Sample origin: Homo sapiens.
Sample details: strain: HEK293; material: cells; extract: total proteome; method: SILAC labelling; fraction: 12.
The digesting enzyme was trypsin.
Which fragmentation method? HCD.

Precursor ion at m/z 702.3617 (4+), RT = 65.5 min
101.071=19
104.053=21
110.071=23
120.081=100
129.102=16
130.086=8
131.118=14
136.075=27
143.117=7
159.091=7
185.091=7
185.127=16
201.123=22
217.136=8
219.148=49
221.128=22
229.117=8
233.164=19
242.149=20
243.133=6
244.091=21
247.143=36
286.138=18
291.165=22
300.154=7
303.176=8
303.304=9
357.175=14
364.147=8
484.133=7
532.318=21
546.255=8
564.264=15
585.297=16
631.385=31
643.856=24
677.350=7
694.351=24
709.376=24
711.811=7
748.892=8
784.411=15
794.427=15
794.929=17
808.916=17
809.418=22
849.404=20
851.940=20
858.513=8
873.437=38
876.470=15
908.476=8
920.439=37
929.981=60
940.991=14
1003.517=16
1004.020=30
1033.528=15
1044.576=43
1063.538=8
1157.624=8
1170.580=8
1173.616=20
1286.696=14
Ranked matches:
1) TFDSLIQDALDGLMLEGENIVSAARK (prob. 0.99)
Modified residues: none
Elemental formula: C121H200N32O42S
Calculated monoisotopic mass: 2805.4219 Da
Error: -1.5 ppm
Intensity explained: 45%
From protein: Exocyst complex component 7 (EXOC7, Q9UPT5)
Species: Homo sapiens
Measured neutral mass: 2805.418 Da
Ions assigned: 101.071 -> Q immonium, 104.053 -> M immonium, 120.081 -> F immonium, 129.102 -> y1-H2O, 130.086 -> y1-NH3, 221.128 -> a2, 286.138 -> internal LDG, 300.154 -> internal DAL, 357.175 -> internal IQD, 364.147 -> b3, 532.318 -> y5, 546.255 -> b5-H2O, 564.264 -> b5, 631.385 -> y6, 643.856 -> y12 2+, 677.350 -> b6, 709.376 -> y13 2+, 794.427 -> y15 2+, 794.929 -> y15 2+ 13C, 851.940 -> y16 2+, 858.513 -> y8, 908.476 -> y17 2+, 920.439 -> b8, 1044.576 -> y10, 1173.616 -> y11, 1286.696 -> y12